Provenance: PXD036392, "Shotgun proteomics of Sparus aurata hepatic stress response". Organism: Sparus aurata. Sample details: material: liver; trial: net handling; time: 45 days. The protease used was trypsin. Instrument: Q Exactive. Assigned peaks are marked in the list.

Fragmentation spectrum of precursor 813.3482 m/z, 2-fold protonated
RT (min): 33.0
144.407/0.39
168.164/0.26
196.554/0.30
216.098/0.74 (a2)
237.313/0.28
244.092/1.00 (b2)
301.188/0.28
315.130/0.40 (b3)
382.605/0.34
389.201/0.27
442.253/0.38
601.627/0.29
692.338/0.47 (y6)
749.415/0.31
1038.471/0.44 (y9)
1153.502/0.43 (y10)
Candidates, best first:
1) NEASADSC[Carbamidomethyl]VSC[Carbamidomethyl]NALK	high, 90%
Modifications: carbamidomethylation on C8 and carbamidomethylation on C11; Theoretical neutral mass: 1624.6821 Da; Mass error: -0.2 ppm; Intensity explained: 53%; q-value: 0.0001; Protein: E3 SUMO-protein ligase RanBP2 (RANBP2, A0A671X3V7); Location: 1500-1514; Organism: Sparus aurata; Measured neutral mass: 1624.682 Da